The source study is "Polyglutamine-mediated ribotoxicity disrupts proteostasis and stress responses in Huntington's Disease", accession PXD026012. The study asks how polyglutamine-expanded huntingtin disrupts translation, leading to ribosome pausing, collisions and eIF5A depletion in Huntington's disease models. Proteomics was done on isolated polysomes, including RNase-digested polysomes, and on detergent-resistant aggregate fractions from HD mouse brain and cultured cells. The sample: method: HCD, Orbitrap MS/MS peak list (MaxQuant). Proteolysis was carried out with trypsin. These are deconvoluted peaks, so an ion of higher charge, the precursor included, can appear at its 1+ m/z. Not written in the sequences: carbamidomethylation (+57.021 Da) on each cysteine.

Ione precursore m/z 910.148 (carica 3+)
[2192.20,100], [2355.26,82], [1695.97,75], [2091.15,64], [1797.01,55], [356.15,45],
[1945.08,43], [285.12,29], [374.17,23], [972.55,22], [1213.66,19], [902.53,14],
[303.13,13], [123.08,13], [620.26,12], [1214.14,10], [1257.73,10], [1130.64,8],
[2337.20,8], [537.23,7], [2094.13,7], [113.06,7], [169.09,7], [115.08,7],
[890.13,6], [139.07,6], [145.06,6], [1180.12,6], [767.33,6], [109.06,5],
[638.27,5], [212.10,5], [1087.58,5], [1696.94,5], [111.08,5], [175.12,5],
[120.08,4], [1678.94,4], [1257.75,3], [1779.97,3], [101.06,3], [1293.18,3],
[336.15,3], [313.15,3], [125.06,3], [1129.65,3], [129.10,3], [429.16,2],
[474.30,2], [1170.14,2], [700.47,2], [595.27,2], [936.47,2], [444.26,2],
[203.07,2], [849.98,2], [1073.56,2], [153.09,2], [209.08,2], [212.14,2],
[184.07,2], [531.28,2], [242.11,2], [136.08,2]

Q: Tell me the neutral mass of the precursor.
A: 2727.422 Da, where the mass equals 3 times (m/z − 1.00728).

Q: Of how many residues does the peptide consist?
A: The peptide has 24 residues.

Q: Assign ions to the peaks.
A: 175.12 -> y1, 474.30 -> y4, 700.47 -> y6, 902.53 -> y8, 1129.65 -> y10, 1257.75 -> y11, 1695.97 -> y15, 1797.01 -> y16, 972.55 -> y17^2, 2091.15 -> y18, 2192.20 -> y19, 2355.26 -> y20, 1213.66 -> y21^2, 145.06 -> b1, 303.13 -> b3, 374.17 -> b4, 537.23 -> b5, 638.27 -> b6, 1678.94 -> y15-NH3, 184.07 -> b2-H2O, 285.12 -> b3-H2O, 356.15 -> b4-H2O, 620.26 -> b6-H2O, 767.33 -> b7-H2O, 203.07 -> internal-SD, 212.10 -> internal-PN, 313.15 -> internal-TPN, 336.15 -> internal-TAY, 120.08 -> immonium F, 136.08 -> immonium Y

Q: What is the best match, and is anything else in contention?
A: [+43.0058]-TGTAYTFFTPNNIKQVSDLISVLR - probable, 90%

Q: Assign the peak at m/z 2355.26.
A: That peak, m/z 2355.26, is y20: the last 20 residues (YTFFTPNNIKQVSDLISVLR), charge 1+.

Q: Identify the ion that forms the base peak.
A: The identity of the m/z 2192.20 peak is y19: the last 19 residues (TFFTPNNIKQVSDLISVLR), charge 1+.

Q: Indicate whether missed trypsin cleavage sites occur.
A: The count is 1, after K14.

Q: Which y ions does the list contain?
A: y1, y4, y6, y8, y10, y11, y15, y16, y17, y18, y19, y20 and y21.